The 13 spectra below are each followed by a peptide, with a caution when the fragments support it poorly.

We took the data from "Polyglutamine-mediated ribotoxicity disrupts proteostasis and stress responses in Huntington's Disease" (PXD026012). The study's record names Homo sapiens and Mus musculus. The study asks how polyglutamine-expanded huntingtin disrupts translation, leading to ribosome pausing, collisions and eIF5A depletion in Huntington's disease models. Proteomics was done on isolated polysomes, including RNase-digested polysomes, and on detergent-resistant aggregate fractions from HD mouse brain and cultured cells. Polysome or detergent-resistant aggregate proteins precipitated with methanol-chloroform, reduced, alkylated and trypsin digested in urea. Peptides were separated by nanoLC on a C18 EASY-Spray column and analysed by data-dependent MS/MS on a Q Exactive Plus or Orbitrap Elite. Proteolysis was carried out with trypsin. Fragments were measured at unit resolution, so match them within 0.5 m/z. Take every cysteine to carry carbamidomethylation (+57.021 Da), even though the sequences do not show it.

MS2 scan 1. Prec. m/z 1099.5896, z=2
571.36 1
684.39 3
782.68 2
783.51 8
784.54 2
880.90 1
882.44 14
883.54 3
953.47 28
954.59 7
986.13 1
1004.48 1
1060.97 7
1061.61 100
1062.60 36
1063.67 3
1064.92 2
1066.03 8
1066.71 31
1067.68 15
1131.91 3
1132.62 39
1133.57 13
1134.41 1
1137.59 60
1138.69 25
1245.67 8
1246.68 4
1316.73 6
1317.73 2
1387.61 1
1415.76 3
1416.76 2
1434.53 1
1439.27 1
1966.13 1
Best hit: [+43.0058]-LSVLDLVVALAPCADEAAISK
Assignment confidence: toss-up, 40%
Next best: none
Annotation:
y10 1061.61
y11 1132.62
y12 1245.67
y13 1316.73
y14 1415.76
b5 571.36
b6 684.39
b7 783.51
b8 882.44
b9 953.47
b10 1066.71
b11 1137.59
b7+i 784.54
b8+i 883.54
b9+i 954.59
y10+i 1062.60
b10+i 1067.68
y11+i 1133.57
b11+i 1138.69
y12+i 1246.68
y13+i 1317.73
y14+i 1416.76

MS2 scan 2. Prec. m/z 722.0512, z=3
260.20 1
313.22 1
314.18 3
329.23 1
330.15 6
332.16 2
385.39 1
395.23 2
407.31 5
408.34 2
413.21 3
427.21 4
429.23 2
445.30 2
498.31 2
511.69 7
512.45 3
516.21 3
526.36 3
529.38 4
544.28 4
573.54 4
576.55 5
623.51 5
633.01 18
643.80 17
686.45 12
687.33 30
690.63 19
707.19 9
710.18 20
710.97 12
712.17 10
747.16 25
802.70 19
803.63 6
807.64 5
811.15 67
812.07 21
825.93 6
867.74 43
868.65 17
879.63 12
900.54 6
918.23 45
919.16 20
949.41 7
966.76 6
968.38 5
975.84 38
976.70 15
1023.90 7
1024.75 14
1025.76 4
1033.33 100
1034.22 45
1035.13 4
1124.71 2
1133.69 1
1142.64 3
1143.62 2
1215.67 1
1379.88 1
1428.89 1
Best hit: VN[+0.9840]DTIQIDLETGKITDFIK
Assignment confidence: very likely, 95%
Next best: none
Modifications: deamidation on N2
Annotation:
y2 260.20
y3 407.31
y5 623.51
y9^2 511.69
y10^2 576.55
y11^2 633.01
y12^2 690.63
y13^2 747.16
y14^2 811.15
y15^2 867.74
y16^2 918.23
y17^2 975.84
y18^2 1033.33
b3 330.15
b5 544.28
b8 900.54
b10 1142.64
b16^2 879.63
y17-18^2 966.76
b4-18 413.21
b5-18 526.36
a5 516.21
y3+i 408.34
b10+i 1143.62

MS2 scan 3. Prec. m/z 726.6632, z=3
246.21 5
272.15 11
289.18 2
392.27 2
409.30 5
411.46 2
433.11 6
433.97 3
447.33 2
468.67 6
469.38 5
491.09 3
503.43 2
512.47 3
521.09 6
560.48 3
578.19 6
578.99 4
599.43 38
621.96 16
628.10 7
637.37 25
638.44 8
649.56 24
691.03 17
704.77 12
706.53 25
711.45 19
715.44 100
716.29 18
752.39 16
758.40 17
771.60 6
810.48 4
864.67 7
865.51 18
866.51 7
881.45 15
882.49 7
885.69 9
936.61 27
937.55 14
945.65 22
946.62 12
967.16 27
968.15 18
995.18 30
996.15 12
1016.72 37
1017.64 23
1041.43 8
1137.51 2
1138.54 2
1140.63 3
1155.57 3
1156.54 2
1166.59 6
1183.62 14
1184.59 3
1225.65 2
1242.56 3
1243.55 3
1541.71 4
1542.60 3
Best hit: [+43.0058]-QAHLCVLASNCDEPMYVK
Assignment confidence: very likely, 85%
Next best: none
Modifications: carbamylation on the N-terminus
Annotation:
y2 246.21
y3 409.30
y5 637.37
y7 881.45
y8 1041.43
y9 1155.57
y9^2 578.19
y10 1242.56
y10^2 621.96
b6 752.39
b7 865.51
b8 936.61
b9^2 512.47
b11^2 649.56
b13 1541.71
b13^2 771.60
b15^2 885.69
b16^2 967.16
b17^2 1016.72
y3-17 392.27
y9-17 1138.54
y12-18^2 704.77
y17-18^2 995.18
b9-18^2 503.43
b10-18^2 560.48
y5+i 638.44
b7+i 866.51
y7+i 882.49
b8+i 937.55
y9+i 1156.54
y10+i 1243.55
b13+i 1542.60

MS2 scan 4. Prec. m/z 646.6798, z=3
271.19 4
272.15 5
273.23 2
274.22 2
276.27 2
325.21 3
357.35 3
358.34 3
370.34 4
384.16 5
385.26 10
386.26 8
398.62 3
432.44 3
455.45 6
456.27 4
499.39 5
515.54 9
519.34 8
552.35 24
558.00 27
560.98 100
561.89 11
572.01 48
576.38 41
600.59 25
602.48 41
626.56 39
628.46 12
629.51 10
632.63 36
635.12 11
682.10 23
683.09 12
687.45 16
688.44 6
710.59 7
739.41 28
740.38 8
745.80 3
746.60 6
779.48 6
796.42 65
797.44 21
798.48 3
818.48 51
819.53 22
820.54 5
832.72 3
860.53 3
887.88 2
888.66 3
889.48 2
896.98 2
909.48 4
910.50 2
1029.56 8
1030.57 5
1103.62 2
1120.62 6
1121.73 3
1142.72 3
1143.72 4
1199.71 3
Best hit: FKGQILMPNIGYGSNK[+43.0058]K
Assignment confidence: very likely, 90%
Next best: none
Modifications: carbamylation on K16
Annotation:
y4 519.34
y5 576.38
y6 739.41
y6^2 370.34
y7 796.42
y8 909.48
y8^2 455.45
y10 1120.62
y10^2 560.98
y11^2 626.56
b2 276.27
b6 687.45
b7 818.48
b9 1029.56
b9^2 515.54
b10 1142.72
b10^2 572.01
b11 1199.71
b11^2 600.59
b12^2 682.10
b13^2 710.59
y7-17 779.48
b6+i 688.44
y6+i 740.38
y7+i 797.44
b7+i 819.53
y8+i 910.50
b9+i 1030.57
y10+i 1121.73

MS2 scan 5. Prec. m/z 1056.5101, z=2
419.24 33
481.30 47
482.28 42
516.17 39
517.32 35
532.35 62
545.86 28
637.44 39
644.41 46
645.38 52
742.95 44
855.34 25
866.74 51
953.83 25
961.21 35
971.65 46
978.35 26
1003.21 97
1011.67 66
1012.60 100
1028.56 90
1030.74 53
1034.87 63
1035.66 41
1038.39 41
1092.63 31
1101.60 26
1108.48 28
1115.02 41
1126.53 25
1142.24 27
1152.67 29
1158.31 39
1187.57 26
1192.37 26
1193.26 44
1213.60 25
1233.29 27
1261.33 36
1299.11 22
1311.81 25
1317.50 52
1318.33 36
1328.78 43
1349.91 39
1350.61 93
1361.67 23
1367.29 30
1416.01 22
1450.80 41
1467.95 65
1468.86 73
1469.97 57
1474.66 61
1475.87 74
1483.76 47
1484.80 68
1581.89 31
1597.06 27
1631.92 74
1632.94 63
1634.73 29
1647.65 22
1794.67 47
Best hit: [+43.0058]-DM[+15.9949]IILPEMVGSMVGVYNGK
Assignment confidence: long shot, 25%
Next best: [+43.0058]-DMIILPEM[+15.9949]VGSMVGVYNGK, long shot, 15%
Annotation (best match):
y4 481.30
y6 637.44
y10 1011.67
y14 1467.95
b3 419.24
b4 532.35
b5 645.38
b9 1101.60
b13 1475.87
b15 1631.92
y14+i 1468.86
b15+i 1632.94

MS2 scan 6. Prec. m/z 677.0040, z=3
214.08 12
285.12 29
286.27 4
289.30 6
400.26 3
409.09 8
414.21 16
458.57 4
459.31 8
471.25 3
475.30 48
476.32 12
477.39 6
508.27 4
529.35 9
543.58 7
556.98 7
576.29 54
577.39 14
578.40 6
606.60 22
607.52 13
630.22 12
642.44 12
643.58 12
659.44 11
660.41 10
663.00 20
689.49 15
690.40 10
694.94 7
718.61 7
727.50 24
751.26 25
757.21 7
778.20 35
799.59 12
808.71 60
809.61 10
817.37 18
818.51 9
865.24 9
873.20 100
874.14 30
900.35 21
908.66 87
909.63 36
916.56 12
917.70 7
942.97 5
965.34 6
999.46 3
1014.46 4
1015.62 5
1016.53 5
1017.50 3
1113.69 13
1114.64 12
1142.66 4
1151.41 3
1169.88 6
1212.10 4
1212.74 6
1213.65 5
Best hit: [+43.0058]-GLAEDIENEVVQITWNR
Assignment confidence: very likely, 85%
Next best: none
Modifications: carbamylation on the N-terminus
Annotation:
y2 289.30
y3 475.30
y4 576.29
y5 689.49
y6 817.37
y7 916.56
y8 1015.62
y10^2 630.22
y12^2 751.26
y13^2 808.71
y14^2 873.20
y15^2 908.66
y16^2 965.34
b2 214.08
b3 285.12
b4 414.21
b5 529.35
b6 642.44
b9 1014.46
b10 1113.69
b11 1212.74
b13^2 727.50
b14^2 778.20
b13-18^2 718.61
y13-18^2 or y6-18 799.59
y3+i 476.32
y4+i 577.39
y6+i 818.51
y7+i 917.70
b11+i 1213.65

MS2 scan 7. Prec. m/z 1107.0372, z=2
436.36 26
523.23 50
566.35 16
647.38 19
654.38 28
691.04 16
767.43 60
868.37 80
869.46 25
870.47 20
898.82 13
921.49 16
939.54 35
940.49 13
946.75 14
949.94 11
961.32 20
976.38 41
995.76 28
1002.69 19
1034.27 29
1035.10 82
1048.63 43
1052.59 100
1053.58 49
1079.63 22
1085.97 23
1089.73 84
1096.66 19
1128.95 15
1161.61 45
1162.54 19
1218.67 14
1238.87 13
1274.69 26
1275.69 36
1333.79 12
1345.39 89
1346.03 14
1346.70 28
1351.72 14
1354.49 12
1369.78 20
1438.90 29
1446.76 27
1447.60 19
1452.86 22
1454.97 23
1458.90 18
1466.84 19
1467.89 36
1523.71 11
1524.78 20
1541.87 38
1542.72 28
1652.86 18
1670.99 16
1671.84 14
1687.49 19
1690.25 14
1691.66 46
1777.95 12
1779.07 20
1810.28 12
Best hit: [+43.0058]-TQGNVFATDAILATLMSCTR
Assignment confidence: very likely, 90%
Next best: none
Modifications: carbamylation on the N-terminus
Annotation:
y3 436.36
y4 523.23
y5 654.38
y6 767.43
y7 868.37
y8 939.54
y9 1052.59
y12 1351.72
y13 1452.86
y14 1523.71
y15 1670.99
y19^2 1035.10
b10 1048.63
b11 1161.61
b12 1274.69
b14 1446.76
b17 1777.95
y8-18 921.49
y11-18 1218.67
y15-18 1652.86
b15-18 1541.87
y7+i 869.46
y8+i 940.49
y9+i 1053.58
b11+i 1162.54
b14+i 1447.60
b15-18+i 1542.72
y15+i 1671.84

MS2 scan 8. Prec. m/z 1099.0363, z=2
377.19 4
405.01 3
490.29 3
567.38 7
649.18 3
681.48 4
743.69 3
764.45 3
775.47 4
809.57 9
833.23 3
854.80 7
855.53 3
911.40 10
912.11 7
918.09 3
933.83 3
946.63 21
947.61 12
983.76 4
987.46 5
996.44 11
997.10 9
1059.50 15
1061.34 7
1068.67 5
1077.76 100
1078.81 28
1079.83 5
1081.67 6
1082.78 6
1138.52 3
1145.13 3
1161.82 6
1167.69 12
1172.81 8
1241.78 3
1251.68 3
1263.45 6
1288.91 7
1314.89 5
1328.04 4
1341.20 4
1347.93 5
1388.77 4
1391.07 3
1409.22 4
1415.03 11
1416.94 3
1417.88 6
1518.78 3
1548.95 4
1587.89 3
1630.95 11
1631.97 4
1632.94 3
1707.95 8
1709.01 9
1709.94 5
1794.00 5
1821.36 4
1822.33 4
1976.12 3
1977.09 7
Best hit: [+43.0058]-YGIICMEDLIHEIYTVGK
Assignment confidence: very likely, 85%
Next best: none
Modifications: carbamylation on the N-terminus
Annotation:
y5 567.38
y7 809.57
y8 946.63
y9 1059.50
y10 1172.81
y12 1416.94
y14 1707.95
y15^2 911.40
y17^2 996.44
b3 377.19
b4 490.29
b9 1138.52
b10 1251.68
b11 1388.77
b13 1630.95
b14 1794.00
b6-17 764.45
b16-18 1976.12
y8+i 947.61
b13+i 1631.97
y14+i 1709.01

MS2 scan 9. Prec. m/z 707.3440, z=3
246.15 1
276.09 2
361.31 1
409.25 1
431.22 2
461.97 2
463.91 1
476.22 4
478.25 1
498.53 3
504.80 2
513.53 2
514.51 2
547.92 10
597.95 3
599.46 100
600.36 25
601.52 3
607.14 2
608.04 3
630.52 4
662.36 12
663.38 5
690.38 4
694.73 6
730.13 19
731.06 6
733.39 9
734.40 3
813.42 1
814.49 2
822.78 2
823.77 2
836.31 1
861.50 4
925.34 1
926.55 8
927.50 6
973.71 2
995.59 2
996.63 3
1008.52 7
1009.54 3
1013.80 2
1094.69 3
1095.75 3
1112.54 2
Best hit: [+43.0058]-FSDHVALLSVFQAWDDAR
Assignment confidence: likely, 70%
Next best: none
Annotation:
y4 476.22
y5 662.36
y6 733.39
y7 861.50
y8 1008.52
y10^2 597.95
b7 813.42
b8 926.55
b11^2 630.52
b13^2 730.13
b17^2 973.71
b9-18 995.59
b10-18 1094.69
b10-18^2 547.92
y5+i 663.38
y6+i 734.40
b8+i 927.50
y8+i 1009.54
b10-18+i 1095.75

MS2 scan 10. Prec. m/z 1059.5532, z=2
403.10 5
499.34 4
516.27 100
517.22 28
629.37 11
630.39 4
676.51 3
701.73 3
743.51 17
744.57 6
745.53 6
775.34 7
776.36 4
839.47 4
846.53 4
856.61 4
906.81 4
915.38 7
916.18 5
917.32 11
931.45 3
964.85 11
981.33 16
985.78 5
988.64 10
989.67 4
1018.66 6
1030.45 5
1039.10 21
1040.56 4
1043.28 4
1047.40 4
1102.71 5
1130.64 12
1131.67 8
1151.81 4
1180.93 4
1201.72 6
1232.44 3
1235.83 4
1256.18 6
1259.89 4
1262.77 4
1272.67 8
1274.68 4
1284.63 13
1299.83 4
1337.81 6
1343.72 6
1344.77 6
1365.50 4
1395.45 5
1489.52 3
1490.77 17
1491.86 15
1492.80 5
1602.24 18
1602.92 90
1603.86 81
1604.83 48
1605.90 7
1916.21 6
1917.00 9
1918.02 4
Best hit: [+43.0058]-FVPFAAVAAANCINIPLMR
Assignment confidence: very likely, 90%
Next best: none
Modifications: carbamylation on the N-terminus
Annotation:
y4 516.27
y5 629.37
y6 743.51
y7 856.61
y9 1130.64
y10 1201.72
y11 1272.67
y12 1343.72
y18^2 964.85
b6 676.51
b7 775.34
b8 846.53
b9 917.32
b10 988.64
b11 1102.71
b12 1262.77
b15 1602.92
y4-17 499.34
y7-17 839.47
y4+i 517.22
y5+i 630.39
y6+i 744.57
b7+i 776.36
b10+i 989.67
y9+i 1131.67
y12+i 1344.77
b15+i 1603.86

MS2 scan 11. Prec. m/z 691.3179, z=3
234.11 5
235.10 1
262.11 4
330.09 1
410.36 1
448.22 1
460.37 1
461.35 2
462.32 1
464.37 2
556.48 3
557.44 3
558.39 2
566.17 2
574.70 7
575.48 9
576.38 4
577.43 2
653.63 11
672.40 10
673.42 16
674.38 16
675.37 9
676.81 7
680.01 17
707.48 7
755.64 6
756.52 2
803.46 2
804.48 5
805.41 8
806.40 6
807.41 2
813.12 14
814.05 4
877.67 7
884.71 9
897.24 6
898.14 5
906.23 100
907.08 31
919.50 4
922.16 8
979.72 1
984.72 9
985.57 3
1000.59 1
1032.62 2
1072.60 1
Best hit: unknown

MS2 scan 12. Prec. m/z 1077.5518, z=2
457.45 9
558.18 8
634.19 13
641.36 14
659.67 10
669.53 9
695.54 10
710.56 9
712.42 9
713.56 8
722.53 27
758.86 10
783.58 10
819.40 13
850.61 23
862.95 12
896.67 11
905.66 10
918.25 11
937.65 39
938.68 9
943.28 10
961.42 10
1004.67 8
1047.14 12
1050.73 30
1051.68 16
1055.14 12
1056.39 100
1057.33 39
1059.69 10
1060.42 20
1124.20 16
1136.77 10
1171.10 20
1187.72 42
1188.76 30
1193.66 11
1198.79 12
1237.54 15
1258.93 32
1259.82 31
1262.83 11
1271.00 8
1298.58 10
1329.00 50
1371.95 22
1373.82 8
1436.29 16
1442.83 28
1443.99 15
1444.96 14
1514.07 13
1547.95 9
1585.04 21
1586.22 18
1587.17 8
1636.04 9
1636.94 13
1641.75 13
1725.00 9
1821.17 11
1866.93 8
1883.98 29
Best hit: [+43.0058]-GAVDALAAALAHISGASSFEPR
Assignment confidence: likely, 75%
Next best: none
Annotation:
y6 722.53
y8 850.61
y9 937.65
y10 1050.73
y11 1187.72
y12 1258.93
y13 1371.95
y14 1442.83
y15 1514.07
y16 1585.04
y19 1883.98
b5 457.45
b7 641.36
b8 712.42
b9 783.58
b10 896.67
y19-17 1866.93
y9+i 938.68
y10+i 1051.68
y11+i 1188.76
y12+i 1259.82
y14+i 1443.99
y16+i 1586.22

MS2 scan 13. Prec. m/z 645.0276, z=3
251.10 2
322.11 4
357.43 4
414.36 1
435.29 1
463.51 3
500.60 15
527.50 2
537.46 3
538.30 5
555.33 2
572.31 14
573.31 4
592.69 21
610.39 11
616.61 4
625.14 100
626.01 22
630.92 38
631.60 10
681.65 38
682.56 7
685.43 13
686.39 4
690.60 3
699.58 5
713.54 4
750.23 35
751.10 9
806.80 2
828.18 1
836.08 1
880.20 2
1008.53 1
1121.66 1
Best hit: [+43.0058]-DYLHLPPEIVPATLRR
Assignment confidence: very likely, 85%
Next best: none
Modifications: carbamylation on the N-terminus
Annotation:
y6 713.54
y6^2 357.43
y8^2 463.51
y11^2 625.14
y12^2 681.65
y13^2 750.23
y13^3 500.60
y14^2 806.80
y14^3 538.30
y15^3 592.69
b2 322.11
b3 435.29
b4 572.31
b5 685.43
b8 1008.53
b9 1121.66
b15^2 880.20
y4-18 527.50
b4-17 555.33
b4+i 573.31
b5+i 686.39